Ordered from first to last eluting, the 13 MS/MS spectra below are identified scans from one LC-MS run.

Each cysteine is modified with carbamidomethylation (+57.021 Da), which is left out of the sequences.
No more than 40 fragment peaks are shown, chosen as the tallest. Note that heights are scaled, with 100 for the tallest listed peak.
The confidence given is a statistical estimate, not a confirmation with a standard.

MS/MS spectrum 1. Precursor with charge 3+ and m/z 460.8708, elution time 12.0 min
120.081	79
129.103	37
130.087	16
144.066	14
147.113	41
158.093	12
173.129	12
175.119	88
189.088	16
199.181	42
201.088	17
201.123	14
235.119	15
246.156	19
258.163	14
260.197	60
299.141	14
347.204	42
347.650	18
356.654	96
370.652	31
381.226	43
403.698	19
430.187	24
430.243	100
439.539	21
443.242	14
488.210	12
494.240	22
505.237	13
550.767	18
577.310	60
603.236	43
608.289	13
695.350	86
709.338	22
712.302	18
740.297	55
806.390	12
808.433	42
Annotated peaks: {"y1+": 175.119, "y2+": 246.156, "y3+": 347.204, "y4+": 494.240, "b4+": 488.210, "b5+": 603.236, "b6+": 740.297, "b6++": 370.652, "y1-NH3+": 158.093, "y4-CH4SO+": 430.243, "y5-CH4SO+": 577.310, "a2+": 189.088, "a6+": 712.302, "p-CH4SO+++": 439.539, "imm(F)": 120.081}
Rank 1: DTDRDHFM(+15.99)TAR [very high, 99%]
Error: +1.3 ppm
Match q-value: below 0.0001
Residues whose order the peaks leave open: D1-R4

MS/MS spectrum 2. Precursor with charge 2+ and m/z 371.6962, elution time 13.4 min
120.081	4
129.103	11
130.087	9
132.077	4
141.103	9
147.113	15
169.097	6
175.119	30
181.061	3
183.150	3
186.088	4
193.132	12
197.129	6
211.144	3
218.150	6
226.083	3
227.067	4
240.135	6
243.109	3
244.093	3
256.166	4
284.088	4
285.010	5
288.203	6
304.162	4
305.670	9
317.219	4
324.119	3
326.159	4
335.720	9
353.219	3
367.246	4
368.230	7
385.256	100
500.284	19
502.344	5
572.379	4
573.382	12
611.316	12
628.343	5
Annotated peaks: {"y1+": 175.119, "y2+": 288.203, "y3+": 385.256, "y4+": 500.284, "y5+": 628.343, "b3+": 243.109, "y3-H2O+": 367.246, "y3-NH3+": 368.230, "y5-NH3+": 611.316, "y5-H2O++": 305.670, "b3-NH3+": 226.083, "internal PL-CO": 183.150, "internal GQ": 186.088, "internal PL": 211.144, "internal QD": 244.093}
Rank 1: GGQDPLR [very high, 99%]
Error: +1.2 ppm
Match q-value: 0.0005
Residues whose order the peaks leave open: none

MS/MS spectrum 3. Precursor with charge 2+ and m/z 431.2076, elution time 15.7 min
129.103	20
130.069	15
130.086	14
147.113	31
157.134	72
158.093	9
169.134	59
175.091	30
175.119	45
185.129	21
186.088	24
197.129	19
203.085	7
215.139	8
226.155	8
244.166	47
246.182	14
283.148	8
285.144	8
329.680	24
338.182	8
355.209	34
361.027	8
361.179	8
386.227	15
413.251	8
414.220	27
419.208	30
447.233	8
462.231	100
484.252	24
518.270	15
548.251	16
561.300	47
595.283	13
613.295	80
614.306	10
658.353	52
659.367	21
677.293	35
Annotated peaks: {"y1+": 175.119, "y3+": 419.208, "y4+": 548.251, "y5+": 677.293, "b2+": 185.129, "y1-NH3+": 158.093, "y3-CH4SO+": 355.209, "y4-CH4SO+": 484.252, "y5-CH4SO+": 613.295, "a2+": 157.134}
Rank 1: ALEEPM(+15.99)R [high, 90%]
Error: -6.4 ppm
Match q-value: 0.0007
Residues whose order the peaks leave open: A1-L2, P5-M6

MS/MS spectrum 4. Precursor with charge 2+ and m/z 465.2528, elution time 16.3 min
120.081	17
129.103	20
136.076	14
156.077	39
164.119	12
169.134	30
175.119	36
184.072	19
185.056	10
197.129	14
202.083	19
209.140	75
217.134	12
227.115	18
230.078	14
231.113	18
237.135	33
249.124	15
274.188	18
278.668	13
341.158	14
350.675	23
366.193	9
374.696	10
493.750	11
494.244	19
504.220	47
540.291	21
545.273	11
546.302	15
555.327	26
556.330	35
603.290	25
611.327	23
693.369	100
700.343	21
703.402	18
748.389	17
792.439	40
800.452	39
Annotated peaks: {"y1+": 175.119, "y5+": 546.302, "y6+": 693.369, "y7+": 792.439, "b2+": 237.135, "b3-H2O+": 366.193, "a2+": 209.140, "imm(F)": 120.081}
Rank 1: HVFTVGNR [very high, 99%]
Error: +3.4 ppm
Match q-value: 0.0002
Residues whose order the peaks leave open: T4-N7

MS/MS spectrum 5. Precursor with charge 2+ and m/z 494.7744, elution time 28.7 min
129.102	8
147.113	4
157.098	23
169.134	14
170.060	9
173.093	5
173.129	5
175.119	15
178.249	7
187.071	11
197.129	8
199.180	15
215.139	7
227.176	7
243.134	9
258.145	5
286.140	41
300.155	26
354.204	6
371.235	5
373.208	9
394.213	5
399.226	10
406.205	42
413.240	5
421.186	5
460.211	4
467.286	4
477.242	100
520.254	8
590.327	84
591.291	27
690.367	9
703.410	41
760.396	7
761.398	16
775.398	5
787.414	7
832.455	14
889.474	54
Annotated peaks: {"y1+": 175.119, "y4+": 406.205, "y5+": 477.242, "y6+": 590.327, "y7+": 703.410, "y8+": 832.455, "y9+": 889.474, "b2+": 157.098, "b3+": 286.140, "b4+": 399.226, "y5-NH3+": 460.211, "a2+": 129.102, "a3+": 258.145, "internal GE": 187.071, "internal LL-CO": 199.180, "internal EL-CO": 215.139, "internal LL": 227.176, "internal EL": 243.134, "internal GEL": 300.155, "internal GELL": 413.240}
Rank 1: VGELLAGSSR [very high, 99%]
Error: -0.7 ppm
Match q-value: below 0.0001
Residues whose order the peaks leave open: G7-S9
Another precursor seems to contribute: EAPVAVMDR (2+), giving y3+ 421.186, y4+ 520.254, y5+ 591.291, y7+ 787.414

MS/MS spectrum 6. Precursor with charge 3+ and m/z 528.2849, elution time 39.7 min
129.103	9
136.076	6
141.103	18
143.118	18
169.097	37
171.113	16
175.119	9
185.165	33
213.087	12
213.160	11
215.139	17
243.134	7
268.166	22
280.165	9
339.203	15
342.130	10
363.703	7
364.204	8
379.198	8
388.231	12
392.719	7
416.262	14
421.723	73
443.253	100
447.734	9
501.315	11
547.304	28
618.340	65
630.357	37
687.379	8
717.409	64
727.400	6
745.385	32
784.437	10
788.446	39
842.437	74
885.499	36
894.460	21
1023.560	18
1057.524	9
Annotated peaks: {"y7+": 894.460, "y7++": 447.734, "y8+": 1057.524, "b2+": 243.134, "y1-H2O+": 129.103, "a2+": 215.139, "imm(Y)": 136.076}
Rank 1: IEGLIYPNHYHVK [high, 90%]
Error: +1.6 ppm
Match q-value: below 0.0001
Residues whose order the peaks leave open: I1-E2, G3-I5, P7-K13
Another precursor seems to contribute: VAPAVAMAVAR (2+), giving b2+ 171.113, y1+ 175.119, b3+ 268.166, b4+ 339.203, y4+ 416.262, y5+ 547.304, y6+ 618.340, y7+ 717.409, y8+ 788.446, y9+ 885.499

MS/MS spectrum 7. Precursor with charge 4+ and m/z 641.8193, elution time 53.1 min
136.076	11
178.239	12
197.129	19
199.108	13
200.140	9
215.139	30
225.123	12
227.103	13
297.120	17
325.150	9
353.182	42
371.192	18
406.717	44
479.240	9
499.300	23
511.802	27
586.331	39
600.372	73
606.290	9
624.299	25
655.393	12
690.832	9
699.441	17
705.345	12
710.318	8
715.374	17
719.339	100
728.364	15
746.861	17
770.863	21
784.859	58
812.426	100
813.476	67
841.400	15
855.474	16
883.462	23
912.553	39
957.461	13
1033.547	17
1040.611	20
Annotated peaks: {"y5+": 499.300, "y6+": 586.331, "y7+": 715.374, "y8+": 812.426, "y8++": 406.717, "y9+": 883.462, "b6+": 728.364, "b13++": 690.832, "b14++": 719.339, "b15++": 784.859, "b16++": 841.400, "internal PE-CO": 199.108, "internal PE": 227.103}
Rank 1: MFGVHRPPEGTGNGMIAPESPGGIR [high, 90%]
Error: +2.2 ppm
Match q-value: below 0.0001
Residues whose order the peaks leave open: M1-R6, P7-N13, P21-R25
Another precursor seems to contribute: EIQVNVPVSVAK (2+), giving b3+ 371.192, y6+ 600.372, y7+ 699.441, y9+ 912.553, y10+ 1040.611

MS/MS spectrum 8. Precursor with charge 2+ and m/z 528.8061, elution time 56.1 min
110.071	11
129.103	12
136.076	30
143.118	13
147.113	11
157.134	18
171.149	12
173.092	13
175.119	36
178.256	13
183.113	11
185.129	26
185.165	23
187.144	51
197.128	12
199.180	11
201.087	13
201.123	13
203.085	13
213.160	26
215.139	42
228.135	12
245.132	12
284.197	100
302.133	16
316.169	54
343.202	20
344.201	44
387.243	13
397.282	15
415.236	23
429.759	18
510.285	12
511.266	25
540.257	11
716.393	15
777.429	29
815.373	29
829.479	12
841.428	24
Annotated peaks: {"y1+": 147.113, "y6+": 716.393, "y7+": 829.479, "b2+": 228.135, "y1-H2O+": 129.103, "y3-NH3+": 343.202}
Rank 1: LNLLQDVNK [high, 90%]
Error: +0.1 ppm
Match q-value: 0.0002
Residues whose order the peaks leave open: L1-N2, L4-N8

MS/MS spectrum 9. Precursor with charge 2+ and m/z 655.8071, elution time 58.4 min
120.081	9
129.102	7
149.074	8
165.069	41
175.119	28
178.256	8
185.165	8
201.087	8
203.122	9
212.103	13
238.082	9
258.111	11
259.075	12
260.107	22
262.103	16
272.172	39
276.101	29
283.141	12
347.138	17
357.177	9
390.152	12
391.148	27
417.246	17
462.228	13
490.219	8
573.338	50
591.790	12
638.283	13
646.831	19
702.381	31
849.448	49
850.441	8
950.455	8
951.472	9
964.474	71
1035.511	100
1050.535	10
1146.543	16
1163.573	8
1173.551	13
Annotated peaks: {"y1+": 175.119, "y3+": 417.246, "y5+": 573.338, "y6+": 702.381, "y7+": 849.448, "y8+": 964.474, "y9+": 1035.511, "y10+": 1163.573, "b2+": 276.101, "b3+": 347.138, "y10-NH3+": 1146.543, "b2-CH4SO+": 212.103, "b2-NH3+": 259.075, "b3-CH4SO+": 283.141, "imm(F)": 120.081}
Rank 1: M(+15.99)QADFEGVLER [very high, 99%]
Error: +1.8 ppm
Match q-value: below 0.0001
Residues whose order the peaks leave open: G7-V8, L9-E10

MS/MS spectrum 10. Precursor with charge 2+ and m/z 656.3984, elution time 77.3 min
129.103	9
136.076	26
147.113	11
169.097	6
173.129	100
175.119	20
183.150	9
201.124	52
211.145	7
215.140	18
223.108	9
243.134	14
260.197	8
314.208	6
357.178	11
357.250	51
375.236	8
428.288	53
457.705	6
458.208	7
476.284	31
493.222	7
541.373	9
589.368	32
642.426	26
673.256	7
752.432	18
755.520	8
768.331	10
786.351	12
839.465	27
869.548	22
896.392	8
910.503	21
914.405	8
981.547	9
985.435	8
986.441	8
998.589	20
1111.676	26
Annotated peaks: {"y1+": 147.113, "y2+": 260.197, "y3+": 357.250, "y4+": 428.288, "y5+": 541.373, "y6+": 642.426, "y8+": 869.548, "y9+": 998.589, "y10+": 1111.676, "b2+": 201.124, "b3+": 314.208, "y1-H2O+": 129.103, "a2+": 173.129, "internal AP": 169.097, "internal PI-CO": 183.150, "internal PI": 211.145, "internal IT": 215.140, "internal LE": 243.134, "internal LEN": 357.178}
Rank 1: TVLENITLAPIK [very high, 99%]
Error: +1.0 ppm
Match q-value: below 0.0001
Residues whose order the peaks leave open: T1-V2, N5-I6
Another precursor seems to contribute: EQYHDLQAAASYITTVR (3+), giving y1+ 175.119, y3+ 375.236, y4+ 476.284, y5+ 589.368, b5+ 673.256, y6+ 752.432, y7+ 839.465, y8+ 910.503, b7+ 914.405, b8+ 985.435

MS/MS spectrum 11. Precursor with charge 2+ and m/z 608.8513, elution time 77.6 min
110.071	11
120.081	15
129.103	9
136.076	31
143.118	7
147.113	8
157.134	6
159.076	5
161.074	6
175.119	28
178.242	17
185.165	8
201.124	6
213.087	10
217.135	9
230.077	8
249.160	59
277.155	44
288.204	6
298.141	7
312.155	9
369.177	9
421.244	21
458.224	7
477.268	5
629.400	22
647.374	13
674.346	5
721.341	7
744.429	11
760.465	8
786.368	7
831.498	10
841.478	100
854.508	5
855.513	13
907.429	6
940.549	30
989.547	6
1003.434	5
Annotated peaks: {"y1+": 175.119, "y5+": 629.400, "y6+": 744.429, "y7+": 841.478, "y7++": 421.244, "y8+": 940.549, "b2+": 277.155, "a2+": 249.160, "internal PD": 213.087, "internal VPD": 312.155, "imm(Y)": 136.076}
Rank 1: YIVPDVIIER [very high, 99%]
Error: +1.4 ppm
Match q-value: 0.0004
Residues whose order the peaks leave open: Y1-I2, V6-E9

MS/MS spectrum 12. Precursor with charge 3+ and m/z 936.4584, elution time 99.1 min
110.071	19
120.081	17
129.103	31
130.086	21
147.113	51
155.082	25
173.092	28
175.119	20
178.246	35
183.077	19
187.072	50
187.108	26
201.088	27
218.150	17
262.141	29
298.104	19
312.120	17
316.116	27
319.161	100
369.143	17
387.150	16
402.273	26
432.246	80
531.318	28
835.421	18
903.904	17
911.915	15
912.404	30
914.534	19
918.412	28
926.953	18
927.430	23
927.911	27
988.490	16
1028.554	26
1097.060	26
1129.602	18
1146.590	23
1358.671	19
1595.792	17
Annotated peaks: {"y1+": 147.113, "y2+": 218.150, "y4+": 402.273, "y9+": 988.490, "y13+": 1358.671, "y21++": 1097.060, "y22++": 1146.590, "b2+": 201.088, "b4+": 387.150, "y1-H2O+": 129.103, "y1-NH3+": 130.086, "b2-H2O+": 183.077, "b3-H2O+": 312.120, "b4-H2O+": 369.143, "a2+": 173.092, "internal EGE-H2O": 298.104, "internal EGE": 316.116, "imm(H)": 110.071, "imm(F)": 120.081}
Rank 1: EAEGEVGSGFHIHVAEGIQDVEDALAK [high, 90%]
Error: +4.4 ppm
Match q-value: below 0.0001
Residues whose order the peaks leave open: E1-A2, E3-G4, G7-V14, A15-I18, Q19-D23, A24-L25

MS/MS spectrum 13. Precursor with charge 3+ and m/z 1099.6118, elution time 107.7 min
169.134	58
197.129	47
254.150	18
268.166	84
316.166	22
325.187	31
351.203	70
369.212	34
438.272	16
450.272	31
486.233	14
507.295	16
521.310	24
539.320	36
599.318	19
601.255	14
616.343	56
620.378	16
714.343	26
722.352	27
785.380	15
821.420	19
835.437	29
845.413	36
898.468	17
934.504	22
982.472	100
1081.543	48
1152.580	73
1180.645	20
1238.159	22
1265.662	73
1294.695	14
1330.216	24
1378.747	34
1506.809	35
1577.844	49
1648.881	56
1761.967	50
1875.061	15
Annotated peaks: {"y5+": 616.343, "y7+": 845.413, "y8+": 982.472, "y9+": 1081.543, "y10+": 1152.580, "y11+": 1265.662, "y12+": 1378.747, "y13+": 1506.809, "y14+": 1577.844, "y15+": 1648.881, "y16+": 1761.967, "y17+": 1875.061, "y23++": 1180.645, "y24++": 1238.159, "y25++": 1294.695, "y26++": 1330.216, "b3+": 268.166, "b5+": 438.272, "b6+": 539.320, "y5-NH3+": 599.318, "y6-NH3+": 714.343, "b6-H2O+": 521.310, "b7-H2O+": 620.378, "internal PV-CO": 169.134, "internal PV": 197.129, "internal PVAT": 369.212}
Rank 1: GIPVATVAIDGATNAAILAAQILAVHNDALQER [high, 90%]
Error: +7.5 ppm
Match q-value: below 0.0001
From protein: N5-carboxyaminoimidazole ribonucleotide mutase (purE, Q2RGU0)
Residues whose order the peaks leave open: G1-P3, V4-A5, G11-A16, N27-D28, A29-R33

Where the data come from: The sample is from Moorella thermoacetica ATCC 39073. The proteins had been digested by trypsin. Note that the data were acquired on Orbitrap Fusion Lumos with HCD fragmentation.